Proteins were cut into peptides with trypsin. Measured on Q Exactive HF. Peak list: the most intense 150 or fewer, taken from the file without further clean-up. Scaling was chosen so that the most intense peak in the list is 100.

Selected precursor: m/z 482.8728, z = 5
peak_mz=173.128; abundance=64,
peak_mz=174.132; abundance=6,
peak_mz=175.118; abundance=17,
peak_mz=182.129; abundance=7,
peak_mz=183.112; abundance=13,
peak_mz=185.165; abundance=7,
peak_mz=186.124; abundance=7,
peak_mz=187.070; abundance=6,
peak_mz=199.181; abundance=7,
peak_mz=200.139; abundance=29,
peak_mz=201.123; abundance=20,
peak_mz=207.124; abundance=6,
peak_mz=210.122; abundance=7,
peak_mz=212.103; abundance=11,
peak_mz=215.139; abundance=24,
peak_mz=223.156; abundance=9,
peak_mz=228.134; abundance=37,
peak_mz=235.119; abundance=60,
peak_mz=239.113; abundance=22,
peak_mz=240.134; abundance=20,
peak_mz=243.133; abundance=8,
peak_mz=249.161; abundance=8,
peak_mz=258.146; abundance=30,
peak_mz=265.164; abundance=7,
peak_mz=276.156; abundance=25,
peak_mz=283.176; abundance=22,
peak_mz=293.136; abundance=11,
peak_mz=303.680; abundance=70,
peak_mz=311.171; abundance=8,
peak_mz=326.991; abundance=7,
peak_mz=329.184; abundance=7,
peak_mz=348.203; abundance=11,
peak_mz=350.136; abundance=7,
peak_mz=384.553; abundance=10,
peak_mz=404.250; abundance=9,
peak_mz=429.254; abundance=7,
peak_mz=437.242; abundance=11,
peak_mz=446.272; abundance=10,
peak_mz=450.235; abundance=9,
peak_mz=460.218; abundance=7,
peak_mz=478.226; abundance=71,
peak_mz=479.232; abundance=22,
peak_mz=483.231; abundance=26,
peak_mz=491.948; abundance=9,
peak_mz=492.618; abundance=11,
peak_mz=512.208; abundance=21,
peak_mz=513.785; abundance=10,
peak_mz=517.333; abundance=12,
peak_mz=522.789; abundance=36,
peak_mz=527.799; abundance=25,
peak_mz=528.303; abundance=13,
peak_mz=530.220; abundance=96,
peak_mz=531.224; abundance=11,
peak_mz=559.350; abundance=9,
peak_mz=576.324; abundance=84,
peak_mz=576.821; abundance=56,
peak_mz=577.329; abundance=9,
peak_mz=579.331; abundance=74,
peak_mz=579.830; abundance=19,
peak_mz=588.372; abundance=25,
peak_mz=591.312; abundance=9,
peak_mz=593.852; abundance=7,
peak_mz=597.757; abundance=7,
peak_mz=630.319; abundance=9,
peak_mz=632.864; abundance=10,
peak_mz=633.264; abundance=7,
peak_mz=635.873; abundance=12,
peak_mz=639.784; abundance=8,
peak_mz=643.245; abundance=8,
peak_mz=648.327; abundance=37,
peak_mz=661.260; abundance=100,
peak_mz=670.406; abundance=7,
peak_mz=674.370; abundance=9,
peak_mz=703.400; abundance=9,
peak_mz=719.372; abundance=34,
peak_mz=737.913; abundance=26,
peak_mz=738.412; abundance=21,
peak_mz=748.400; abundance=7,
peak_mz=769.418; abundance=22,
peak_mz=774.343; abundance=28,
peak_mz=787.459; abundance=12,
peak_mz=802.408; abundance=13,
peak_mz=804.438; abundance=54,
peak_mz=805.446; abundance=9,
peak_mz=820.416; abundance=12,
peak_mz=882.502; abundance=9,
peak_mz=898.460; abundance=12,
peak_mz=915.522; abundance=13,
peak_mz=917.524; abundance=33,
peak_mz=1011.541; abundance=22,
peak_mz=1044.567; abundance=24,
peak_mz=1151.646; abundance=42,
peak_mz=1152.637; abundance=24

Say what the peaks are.
276.156: y2
404.250: y3
517.333: y4
588.372: y5
703.400: y6
804.438: y7
917.524: y8
527.799: y9^2
1151.646: y10
576.324: y10^2
384.553: y10^3
632.864: y11^2
186.124: b2
478.226: b4
591.312: b5
648.327: b6
719.372: b7
820.416: b8
258.146: y2-18
737.913: y13-17^2
787.459: y14-17^2
460.218: b4-18
630.319: b6-18
802.408: b8-18
450.235: a4
311.171: internal-TVQ-18
329.184: internal-TVQ
348.203: internal-IPH
350.136: internal-GEY
479.232: b4 iso1
528.303: y9^2 iso1
576.821: y10^2 iso1
738.412: y13-17^2 iso1
805.446: y7 iso1

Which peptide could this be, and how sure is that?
{"KGEYLGATVQVIPHITDALKEK": "99%"}
Probable co-eluting peptide: EREDMIIEQIREIEK, charge 4, m/z 483.50; its peaks: b4 530.220, b5 661.260, b6 774.343, y7 915.522, y8 1044.567